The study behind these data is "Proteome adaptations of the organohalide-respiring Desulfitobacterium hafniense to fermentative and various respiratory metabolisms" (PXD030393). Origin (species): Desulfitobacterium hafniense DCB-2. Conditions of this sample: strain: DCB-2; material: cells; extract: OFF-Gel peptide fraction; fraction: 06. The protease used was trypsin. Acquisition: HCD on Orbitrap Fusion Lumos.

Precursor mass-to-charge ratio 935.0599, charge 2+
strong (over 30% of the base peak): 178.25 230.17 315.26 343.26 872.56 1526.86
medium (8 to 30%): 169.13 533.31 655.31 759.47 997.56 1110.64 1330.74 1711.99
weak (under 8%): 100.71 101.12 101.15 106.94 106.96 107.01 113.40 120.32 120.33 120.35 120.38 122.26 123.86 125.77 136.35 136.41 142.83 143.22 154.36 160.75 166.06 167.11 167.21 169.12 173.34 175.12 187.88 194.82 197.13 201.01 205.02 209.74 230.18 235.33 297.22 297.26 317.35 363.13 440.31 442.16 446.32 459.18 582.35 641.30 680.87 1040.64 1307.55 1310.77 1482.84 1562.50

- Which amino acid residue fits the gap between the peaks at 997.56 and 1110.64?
  A residue mass of 113.08, that of leucine or isoleucine (L/I), matches the observed gap of 113.08.

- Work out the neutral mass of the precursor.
  Using (m/z − 1.00728) × 2, the mass is 1868.105 Da.

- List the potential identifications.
  [+229.1629]-LPVTQNDILIGTISR (99%)

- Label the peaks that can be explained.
  175.12 -> y1+, 230.17 -> whole tag, 315.26 -> a1+, 343.26 -> b1+, 440.31 -> b2+, 459.18 -> internal TQND, 533.31 -> y5+, 655.31 -> internal PVTQND, 759.47 -> y7+, 872.56 -> y8+, 997.56 -> b7+, 1110.64 -> b8+, 1330.74 -> y12+, 1526.86 -> y14+

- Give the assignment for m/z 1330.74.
  m/z 1330.74, ion y12+, the last 12 residues (TQNDILIGTISR), charge 1+.